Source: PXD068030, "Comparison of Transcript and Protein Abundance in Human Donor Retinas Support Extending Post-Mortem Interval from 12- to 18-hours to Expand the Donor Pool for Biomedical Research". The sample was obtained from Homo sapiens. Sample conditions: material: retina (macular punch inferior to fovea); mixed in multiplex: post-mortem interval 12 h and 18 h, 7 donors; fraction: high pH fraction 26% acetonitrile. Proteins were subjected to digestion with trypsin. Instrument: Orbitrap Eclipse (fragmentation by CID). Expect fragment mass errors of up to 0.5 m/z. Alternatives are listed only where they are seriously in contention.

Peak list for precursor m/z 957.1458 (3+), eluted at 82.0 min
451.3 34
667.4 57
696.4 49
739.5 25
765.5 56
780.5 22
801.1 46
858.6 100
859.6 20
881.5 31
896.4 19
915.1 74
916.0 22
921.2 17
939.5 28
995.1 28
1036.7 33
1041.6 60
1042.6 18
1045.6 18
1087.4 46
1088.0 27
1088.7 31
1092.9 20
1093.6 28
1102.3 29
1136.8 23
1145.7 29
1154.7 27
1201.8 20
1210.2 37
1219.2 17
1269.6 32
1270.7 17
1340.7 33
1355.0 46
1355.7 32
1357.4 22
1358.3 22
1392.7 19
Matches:
#1 [TMTpro]-EFN[Deamidated]AETFTFHADIC[Carbamidomethyl]TLSEK[TMTpro] 0.95
Theoretical neutral mass: 2868.4137 Da | Precursor mass error: +0.6 ppm | Matched intensity: 73% | Bonds covered: 12 of 18 | Stretches of unproven order: E1-N3, A4-E5, T6-F9
Interpreted peaks:
y(1): 451.3
y(3): 667.4
b(3): 696.4
y(10)++: 739.5
b(10)++: 765.5
y(4): 780.5
b(11)++: 801.1
b(12)++: 858.6
y(5): 881.5
b(5): 896.4
b(13)++: 915.1
b(14)++: 995.1
b(15)-H2O++: 1036.7
y(6): 1041.6
y(6) iso1: 1042.6
b(15)++: 1045.6
y(16)++: 1087.4
b(16)-H2O++: 1092.9
b(16)++: 1102.3
b(17)++: 1145.7
y(7): 1154.7
b(18)++: 1210.2
y(8): 1269.6
y(8) iso1: 1270.7
y(9): 1340.7
b(9): 1392.7